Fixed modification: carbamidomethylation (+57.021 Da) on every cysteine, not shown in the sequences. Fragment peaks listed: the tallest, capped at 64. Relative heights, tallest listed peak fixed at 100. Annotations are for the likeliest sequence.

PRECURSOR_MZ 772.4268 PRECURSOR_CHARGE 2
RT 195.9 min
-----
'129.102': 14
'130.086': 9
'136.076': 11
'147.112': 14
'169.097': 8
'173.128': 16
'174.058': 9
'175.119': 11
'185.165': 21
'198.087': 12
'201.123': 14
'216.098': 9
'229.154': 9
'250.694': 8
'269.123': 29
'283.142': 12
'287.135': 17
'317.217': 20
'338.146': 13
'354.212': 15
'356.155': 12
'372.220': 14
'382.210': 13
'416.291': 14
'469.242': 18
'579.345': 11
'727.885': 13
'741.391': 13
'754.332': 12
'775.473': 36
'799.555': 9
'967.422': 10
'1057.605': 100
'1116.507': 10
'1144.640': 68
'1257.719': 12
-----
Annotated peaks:
m/z 147.112: y(1)
m/z 317.217: y(3)
m/z 416.291: y(4)
m/z 579.345: y(5)
m/z 775.473: y(7)
m/z 1057.605: y(10)
m/z 1144.640: y(11)
m/z 1257.719: y(12)
m/z 287.135: b(4)
m/z 129.102: y(1)-H2O
m/z 130.086: y(1)-NH3
m/z 269.123: b(4)-H2O
m/z 382.210: b(5)-H2O
m/z 469.242: b(6)-H2O
m/z 169.097: int PA
m/z 173.128: int LS-CO
m/z 198.087: int GGT-H2O
m/z 201.123: int LS
m/z 216.098: int GGT
m/z 283.142: int PAN
m/z 136.076: Imm-Y
What it could be:
#1 AGGTLSPANPVYVGIK (99%)
Modified residues: none
Calculated mass: 1542.8406 Da
Precursor error: -1.0 ppm
Protein match: Cytochrome P450 (TRIADDRAFT_54215, B3RRF3)
Residues: 468-483
Neutral mass: 1542.839 Da
Residues whose order the peaks leave open: A1-T4, P7-N9, P10-V11, G14-I15

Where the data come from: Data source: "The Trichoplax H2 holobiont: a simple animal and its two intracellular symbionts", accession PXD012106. The sample is from Trichoplax sp. H2. Recorded for this sample: material: whole animals. Protease for the digest: trypsin. Setup: Q Exactive, HCD.